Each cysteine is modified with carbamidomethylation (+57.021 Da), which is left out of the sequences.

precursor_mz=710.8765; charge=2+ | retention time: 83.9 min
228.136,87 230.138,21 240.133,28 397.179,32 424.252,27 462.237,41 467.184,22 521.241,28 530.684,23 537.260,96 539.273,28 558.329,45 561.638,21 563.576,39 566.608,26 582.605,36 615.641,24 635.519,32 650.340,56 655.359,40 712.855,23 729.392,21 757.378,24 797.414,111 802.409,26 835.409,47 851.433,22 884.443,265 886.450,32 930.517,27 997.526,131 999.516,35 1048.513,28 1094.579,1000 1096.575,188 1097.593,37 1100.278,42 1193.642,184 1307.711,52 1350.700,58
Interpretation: INVPISFINFEK (90%)
PTMs: none | Elemental formula: C68H105N15O18 | Calculated mass: 1419.7762 Da | Bond coverage: 8 of 11 | Precursor neutral mass: 1419.738 Da | Residues whose order the peaks leave open: N9-K12
Assigned peaks: [(537.260, "y4"), (650.340, "y5"), (797.414, "y6"), (884.443, "y7"), (997.526, "y8"), (1094.579, "y9"), (1193.642, "y10"), (1307.711, "y11"), (228.136, "b2"), (424.252, "b4"), (539.273, "y9-NH3++")]

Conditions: Digestion: trypsin. Instrument: timsTOF Pro.